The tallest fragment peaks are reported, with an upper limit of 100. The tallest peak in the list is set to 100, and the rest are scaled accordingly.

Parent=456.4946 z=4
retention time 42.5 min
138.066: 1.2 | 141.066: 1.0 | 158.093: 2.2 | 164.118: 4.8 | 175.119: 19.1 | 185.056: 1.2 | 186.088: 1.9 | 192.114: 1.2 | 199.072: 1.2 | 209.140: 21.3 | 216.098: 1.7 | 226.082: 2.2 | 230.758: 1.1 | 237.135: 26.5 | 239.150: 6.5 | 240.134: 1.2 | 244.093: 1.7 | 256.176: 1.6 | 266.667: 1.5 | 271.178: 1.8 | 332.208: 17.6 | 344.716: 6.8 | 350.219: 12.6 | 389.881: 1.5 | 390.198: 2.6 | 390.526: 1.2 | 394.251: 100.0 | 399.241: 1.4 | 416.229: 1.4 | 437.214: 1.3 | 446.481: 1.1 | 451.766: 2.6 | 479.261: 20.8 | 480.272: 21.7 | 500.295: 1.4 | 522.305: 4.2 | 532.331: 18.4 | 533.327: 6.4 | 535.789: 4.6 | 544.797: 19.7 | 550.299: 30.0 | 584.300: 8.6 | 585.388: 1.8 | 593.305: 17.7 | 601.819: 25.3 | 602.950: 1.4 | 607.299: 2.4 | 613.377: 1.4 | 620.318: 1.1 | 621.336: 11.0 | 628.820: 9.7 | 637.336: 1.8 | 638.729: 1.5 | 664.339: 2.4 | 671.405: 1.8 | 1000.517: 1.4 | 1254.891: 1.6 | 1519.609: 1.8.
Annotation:
* 394.251 = y6^2+
* 550.299 = b5
* 237.135 = b2
* 601.819 = y10^2+
* 480.272 = y8^2+
* 209.140 = a2
* 479.261 = b4
* 544.797 = y9^2+
* 175.119 = y1
* 593.305 = y10-17^2+
* 332.208 = b3-18
* 350.219 = b3
* 621.336 = b6
* 628.820 = y11-17^2+
* 344.716 = y5^2+
* 535.789 = y9-18^2+
* 522.305 = a5
* 451.766 = y7^2+
* 664.339 = y12-17^2+
* 226.082 = int NE-18
* 158.093 = y1-17
* 186.088 = int AN
* 637.336 = y11^2+
* 671.405 = y5-17
* 271.178 = y2-17
* 216.098 = int NE-28
* 244.093 = int NE
* 256.176 = int VR
* 266.667 = y4^2+
* 500.295 = int VRPF
* 240.134 = b4^2+
First choice: HVLEAANEGDVRPFIR
Match probability: 0.99
Mods: none; Elemental formula: C80H127N25O24; Theoretical neutral mass: 1821.9486 Da; Taxon: Homo sapiens; Measured neutral mass: 1821.949 Da

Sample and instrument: The sample was taken from Homo sapiens. Experimental condition: method: LC-MS/MS Q Exactive. Tandem mass spectra were obtained by HCD.